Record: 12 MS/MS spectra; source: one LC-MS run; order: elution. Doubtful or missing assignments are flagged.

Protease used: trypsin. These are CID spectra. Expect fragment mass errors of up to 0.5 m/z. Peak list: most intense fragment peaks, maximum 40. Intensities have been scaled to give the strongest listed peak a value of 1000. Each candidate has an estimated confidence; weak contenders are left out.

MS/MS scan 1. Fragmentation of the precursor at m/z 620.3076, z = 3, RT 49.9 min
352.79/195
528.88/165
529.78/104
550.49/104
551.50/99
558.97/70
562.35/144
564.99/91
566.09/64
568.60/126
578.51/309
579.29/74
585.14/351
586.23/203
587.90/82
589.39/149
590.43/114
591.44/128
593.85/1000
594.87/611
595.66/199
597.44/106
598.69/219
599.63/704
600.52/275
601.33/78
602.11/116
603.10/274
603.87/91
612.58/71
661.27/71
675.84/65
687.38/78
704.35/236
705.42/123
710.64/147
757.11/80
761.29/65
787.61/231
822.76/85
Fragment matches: no assignments
Ranking: unassigned

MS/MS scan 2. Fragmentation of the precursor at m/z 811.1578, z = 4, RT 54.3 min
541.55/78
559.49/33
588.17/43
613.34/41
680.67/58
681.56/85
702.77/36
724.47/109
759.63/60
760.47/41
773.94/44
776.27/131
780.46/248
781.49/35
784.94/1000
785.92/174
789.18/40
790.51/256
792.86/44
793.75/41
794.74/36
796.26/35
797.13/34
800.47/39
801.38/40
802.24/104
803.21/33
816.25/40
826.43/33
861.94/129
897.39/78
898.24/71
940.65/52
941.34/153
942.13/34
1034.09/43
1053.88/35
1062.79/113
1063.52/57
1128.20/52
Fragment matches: no assignments
Ranking: no reliable match

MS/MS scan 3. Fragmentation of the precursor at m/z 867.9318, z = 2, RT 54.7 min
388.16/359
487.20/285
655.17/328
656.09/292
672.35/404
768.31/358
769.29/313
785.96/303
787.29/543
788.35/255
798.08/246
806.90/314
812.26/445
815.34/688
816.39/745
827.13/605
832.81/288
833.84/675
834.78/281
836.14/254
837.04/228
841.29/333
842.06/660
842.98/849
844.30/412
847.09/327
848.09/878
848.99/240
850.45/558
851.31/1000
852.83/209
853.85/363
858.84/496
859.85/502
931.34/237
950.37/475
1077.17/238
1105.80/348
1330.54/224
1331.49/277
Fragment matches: [(388.16, "y3 +LQK"), (487.20, "y4 +V"), (672.35, "y6 +GQ"), (787.29, "y7 +D"), (950.37, "y8 +Y"), (655.17, "b5-NH3"), (768.31, "b6-NH3"), (931.34, "b7-NH3"), (1330.54, "b11-NH3"), (858.84, "p-H2O++"), (859.85, "p-NH3++"), (788.35, "y7 13C")]
Ranking: {"(cam)-QLEEDLYDGQVLQK": "outside chance", "QLEED(cam)LYDGQVLQK": "outside chance"}

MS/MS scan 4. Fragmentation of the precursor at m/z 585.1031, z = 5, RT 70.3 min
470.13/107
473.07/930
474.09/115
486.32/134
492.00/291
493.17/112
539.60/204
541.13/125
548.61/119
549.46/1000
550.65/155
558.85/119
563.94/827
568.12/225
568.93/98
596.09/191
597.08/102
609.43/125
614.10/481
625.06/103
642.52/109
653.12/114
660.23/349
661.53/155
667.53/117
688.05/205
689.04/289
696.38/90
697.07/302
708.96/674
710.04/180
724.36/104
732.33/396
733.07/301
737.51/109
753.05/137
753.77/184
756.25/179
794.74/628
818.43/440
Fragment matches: no assignments
Ranking: unknown

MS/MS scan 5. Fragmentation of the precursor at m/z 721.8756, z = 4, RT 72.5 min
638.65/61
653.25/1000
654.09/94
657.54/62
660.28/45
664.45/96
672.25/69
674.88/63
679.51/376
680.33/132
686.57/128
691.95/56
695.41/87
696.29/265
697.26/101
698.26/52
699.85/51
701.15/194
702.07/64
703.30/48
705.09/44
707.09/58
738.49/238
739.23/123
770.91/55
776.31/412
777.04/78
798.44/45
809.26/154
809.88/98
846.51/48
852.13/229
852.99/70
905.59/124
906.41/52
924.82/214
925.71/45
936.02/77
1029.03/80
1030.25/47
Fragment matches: [(770.91, "y12++"), (936.02, "y15++ +DSQ"), (1029.03, "y17++ +SV"), (686.57, "y17+++"), (776.31, "y20+++ +LGV"), (809.26, "y21+++ +V"), (905.59, "y23+++ +C(cam)E"), (924.82, "y24+++ +G"), (672.25, "b6")]
Ranking: {"LGC(cam)EVLGVSVDSQFTH(cam)LAWINTPRK": "outside chance"}

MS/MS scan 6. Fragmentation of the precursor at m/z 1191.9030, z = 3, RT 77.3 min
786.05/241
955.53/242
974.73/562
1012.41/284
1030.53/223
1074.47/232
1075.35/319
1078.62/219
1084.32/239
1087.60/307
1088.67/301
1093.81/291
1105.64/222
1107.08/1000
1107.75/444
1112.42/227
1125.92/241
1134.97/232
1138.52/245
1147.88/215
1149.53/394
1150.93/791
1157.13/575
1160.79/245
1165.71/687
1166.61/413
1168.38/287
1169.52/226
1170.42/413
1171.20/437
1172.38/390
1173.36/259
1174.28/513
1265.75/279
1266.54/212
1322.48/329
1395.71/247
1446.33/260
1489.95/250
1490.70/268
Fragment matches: [(786.05, "y14++"), (1087.60, "y20++"), (1165.71, "y22++ +GV"), (1265.75, "y24++ +EA"), (1322.48, "y25++ +L"), (1395.71, "y26++ +F"), (1446.33, "y27++ +T"), (1489.95, "y28++ +S"), (1093.81, "b21++"), (1078.62, "y20-H2O++")]
Ranking: {"FGQDFSTFLEAGVEM(ox)AGQAPSQEDRAQVVSNLK with an M+1 precursor": "favoured"}

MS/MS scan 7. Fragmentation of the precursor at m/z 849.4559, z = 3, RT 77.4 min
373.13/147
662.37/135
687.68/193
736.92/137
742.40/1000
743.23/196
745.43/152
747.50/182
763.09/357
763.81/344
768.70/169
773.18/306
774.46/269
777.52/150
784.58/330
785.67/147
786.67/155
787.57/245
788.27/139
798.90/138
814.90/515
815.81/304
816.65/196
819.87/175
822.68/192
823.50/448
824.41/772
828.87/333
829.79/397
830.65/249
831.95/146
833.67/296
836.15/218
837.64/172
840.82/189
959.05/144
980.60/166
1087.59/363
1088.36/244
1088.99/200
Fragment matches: no assignments
Ranking: unknown

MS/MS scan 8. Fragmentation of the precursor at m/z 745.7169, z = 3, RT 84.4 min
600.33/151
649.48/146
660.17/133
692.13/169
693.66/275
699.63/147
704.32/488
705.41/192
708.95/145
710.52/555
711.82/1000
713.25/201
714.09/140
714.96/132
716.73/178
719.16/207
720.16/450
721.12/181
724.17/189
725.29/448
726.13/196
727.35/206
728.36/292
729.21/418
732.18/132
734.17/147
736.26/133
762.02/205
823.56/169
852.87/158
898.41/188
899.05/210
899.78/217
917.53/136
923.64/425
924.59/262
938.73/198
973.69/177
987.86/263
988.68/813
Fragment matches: [(600.33, "y5"), (713.25, "y6 +I"), (823.56, "y13++"), (923.64, "y15++ +AE"), (704.32, "b11++"), (762.02, "b12++ +D")]
Ranking: {"LFEAEEQD(cam)LFKDIQSLPR": "outside chance", "LFEAEEQDLFK(cam)DIQSLPR": "outside chance", "LFEAEEQDLFKD(cam)IQSLPR": "outside chance", "LFEAEE(cam)QDLFKDIQSLPR": "outside chance"}

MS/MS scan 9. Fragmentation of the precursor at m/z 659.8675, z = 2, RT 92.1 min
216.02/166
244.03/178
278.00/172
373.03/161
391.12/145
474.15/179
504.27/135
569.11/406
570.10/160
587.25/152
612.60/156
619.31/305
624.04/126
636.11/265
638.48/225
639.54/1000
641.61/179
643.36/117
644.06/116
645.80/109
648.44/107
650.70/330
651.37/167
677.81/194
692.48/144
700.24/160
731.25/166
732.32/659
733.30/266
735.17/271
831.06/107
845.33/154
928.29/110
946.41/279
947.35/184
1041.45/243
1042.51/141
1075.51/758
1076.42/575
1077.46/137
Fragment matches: [(278.00, "y2 +MK"), (391.12, "y3 +I"), (504.27, "y4 +L"), (619.31, "y5 +D"), (732.32, "y6 +L"), (845.33, "y7 +L"), (946.41, "y8 +T"), (1075.51, "y9 +E"), (244.03, "b2 +(cam)-SV"), (373.03, "b3 +E"), (474.15, "b4 +T"), (587.25, "b5 +L"), (700.24, "b6 +L"), (928.29, "b8 +DL"), (1041.45, "b9 +I"), (569.11, "b5-H2O"), (216.02, "a2"), (650.70, "p-H2O++"), (570.10, "b5-H2O 13C"), (733.30, "y6 13C"), (947.35, "y8 13C"), (1042.51, "b9 13C"), (1076.42, "y9 13C")]
Ranking: {"(cam)-SVETLLDLIMK": "favoured"}

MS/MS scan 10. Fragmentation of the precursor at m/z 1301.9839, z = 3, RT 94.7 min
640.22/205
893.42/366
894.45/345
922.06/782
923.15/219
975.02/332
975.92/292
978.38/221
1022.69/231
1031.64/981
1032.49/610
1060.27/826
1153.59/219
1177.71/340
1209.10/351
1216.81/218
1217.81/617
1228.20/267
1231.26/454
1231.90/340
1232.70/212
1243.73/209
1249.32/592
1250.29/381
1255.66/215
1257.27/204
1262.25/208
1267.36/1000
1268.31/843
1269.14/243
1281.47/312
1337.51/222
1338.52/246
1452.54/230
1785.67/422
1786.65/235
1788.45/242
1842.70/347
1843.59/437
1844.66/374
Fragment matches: [(640.22, "y5"), (1785.67, "y15"), (893.42, "y15++"), (1060.27, "b19++"), (1255.66, "b22++ +PFF"), (1786.65, "y15 13C")]
Ranking: {"(cam)-HLEEPLSLQELDTSSGVLLPFFDPDTNIVYLC(cam)GK": "outside chance", "HLEEPLSLQELDTSSGVLLPFFD(cam)PDTNIVYLC(cam)GK": "outside chance", "HLEEPLSLQELDTSSGVLLPFFDPD(cam)TNIVYLC(cam)GK": "outside chance"}

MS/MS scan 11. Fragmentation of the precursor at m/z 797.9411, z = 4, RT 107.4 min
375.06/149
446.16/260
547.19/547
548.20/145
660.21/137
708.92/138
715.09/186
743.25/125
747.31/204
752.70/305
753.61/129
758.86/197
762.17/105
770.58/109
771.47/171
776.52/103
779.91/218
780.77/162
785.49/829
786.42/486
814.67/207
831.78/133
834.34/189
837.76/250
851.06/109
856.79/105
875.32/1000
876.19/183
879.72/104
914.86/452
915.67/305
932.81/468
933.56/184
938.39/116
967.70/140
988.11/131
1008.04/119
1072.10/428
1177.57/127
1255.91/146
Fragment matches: [(375.06, "y3 +SLR"), (446.16, "y4 +A"), (547.19, "y5 +T"), (660.21, "y6 +I"), (747.31, "y7 +S"), (834.34, "y8 +S"), (933.56, "y9 +V"), (879.72, "y16++"), (851.06, "b14++"), (752.70, "b19+++"), (1177.57, "b20++ +V"), (785.49, "b20+++"), (814.67, "b21+++ +S"), (914.86, "b24+++ +SIT"), (967.70, "b26+++ +AS"), (548.20, "y5 13C")]
Ranking: {"NLDIERPTYTNLNRLISQIVSSITASLR with an M+1 precursor": "uncertain", "N(deam)LDIERPTYTNLNRLISQIVSSITASLR": "outside chance", "NLDIERPTYTN(deam)LNRLISQIVSSITASLR": "outside chance", "NLDIERPTYTNLN(deam)RLISQIVSSITASLR": "outside chance"}

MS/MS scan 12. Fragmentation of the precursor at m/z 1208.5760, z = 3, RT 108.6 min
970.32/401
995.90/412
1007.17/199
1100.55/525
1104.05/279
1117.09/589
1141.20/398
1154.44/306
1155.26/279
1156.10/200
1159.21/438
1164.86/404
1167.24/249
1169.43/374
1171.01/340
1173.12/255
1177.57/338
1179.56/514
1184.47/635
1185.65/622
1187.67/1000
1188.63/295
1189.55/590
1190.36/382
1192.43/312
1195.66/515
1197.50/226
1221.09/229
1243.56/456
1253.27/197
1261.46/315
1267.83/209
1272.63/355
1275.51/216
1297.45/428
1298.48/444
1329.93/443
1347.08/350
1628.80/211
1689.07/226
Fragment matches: [(1184.47, "y10"), (1297.45, "y11 +L"), (1177.57, "y20++"), (1298.48, "y22++ +EI"), (1221.09, "b21++"), (1689.07, "b29++"), (1104.05, "y19-H2O++")]
Ranking: {"IIDLEEAEDEIEDIQ(deam)QEITVLSQC(cam)DSPYVTK": "outside chance", "IIDLEEAEDEIEDIQQ(deam)EITVLSQC(cam)DSPYVTK": "outside chance", "IIDLEEAEDEIEDIQQEITVLSQC(cam)DSPYVTK with an M+1 precursor": "outside chance", "IIDLEEAEDEIEDIQQEITVLSQ(deam)C(cam)DSPYVTK": "outside chance"}